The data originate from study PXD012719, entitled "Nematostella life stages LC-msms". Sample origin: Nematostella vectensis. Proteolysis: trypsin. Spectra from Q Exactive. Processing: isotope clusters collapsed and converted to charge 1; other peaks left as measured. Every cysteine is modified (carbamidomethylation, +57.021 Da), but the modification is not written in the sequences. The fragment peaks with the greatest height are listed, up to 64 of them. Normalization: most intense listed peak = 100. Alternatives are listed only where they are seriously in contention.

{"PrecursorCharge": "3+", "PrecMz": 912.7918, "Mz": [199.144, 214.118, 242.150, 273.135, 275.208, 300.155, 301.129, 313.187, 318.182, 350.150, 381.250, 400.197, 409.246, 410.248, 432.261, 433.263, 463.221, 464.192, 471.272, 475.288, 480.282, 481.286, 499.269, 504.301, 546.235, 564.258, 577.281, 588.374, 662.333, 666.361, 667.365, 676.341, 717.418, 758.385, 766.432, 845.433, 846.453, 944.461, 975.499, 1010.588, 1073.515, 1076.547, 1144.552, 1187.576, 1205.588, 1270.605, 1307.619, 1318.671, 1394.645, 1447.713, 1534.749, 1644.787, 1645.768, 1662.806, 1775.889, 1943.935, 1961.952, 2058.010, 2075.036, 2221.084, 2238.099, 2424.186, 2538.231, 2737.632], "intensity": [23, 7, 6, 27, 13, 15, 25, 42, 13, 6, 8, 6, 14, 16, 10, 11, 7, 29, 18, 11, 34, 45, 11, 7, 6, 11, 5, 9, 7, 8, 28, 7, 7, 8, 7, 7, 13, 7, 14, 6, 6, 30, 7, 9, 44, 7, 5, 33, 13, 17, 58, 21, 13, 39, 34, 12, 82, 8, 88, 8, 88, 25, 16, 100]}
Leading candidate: VVNWYLGEIQSEIETEEELAEKK, very high, 99%
PTMs: none | Calculated mass: 2735.3542 Da | Backbone bonds with an ion: 18 of 22 | Residues the ladder does not order: G7-E8, A20-E21
Fragment matches: 2238.099 -> y19 | 2075.036 -> y18 | 1961.952 -> y17 | 1534.749 -> y13 | 1205.588 -> y10 | 313.187 -> b3 | 1662.806 -> y14 | 1775.889 -> y15 | 1318.671 -> y11 | 1076.547 -> y9 | 464.192 -> int NWY | 273.135 -> int NW-CO | 301.129 -> int NW | 2424.186 -> y20 | 199.144 -> b2 | 1644.787 -> y14-H2O | 471.272 -> a4 | 1447.713 -> y12 | 2538.231 -> y21 | 300.155 -> int LGE | 975.499 -> y8 | 846.453 -> y7 | 1645.768 -> y14-NH3 | 275.208 -> y2 | 1943.935 -> y17-H2O | 475.288 -> y4 | 499.269 -> b4 | 1187.576 -> y10-H2O | 588.374 -> y5 | 2221.084 -> y19-NH3 | 2058.010 -> y18-NH3 | 758.385 -> b6-NH3 | 463.221 -> int YLGE | 662.333 -> b5 | 717.418 -> y6 | 214.118 -> int VN | 242.150 -> int IQ | 400.197 -> int VNW | 350.150 -> int WY | 577.281 -> int NWYL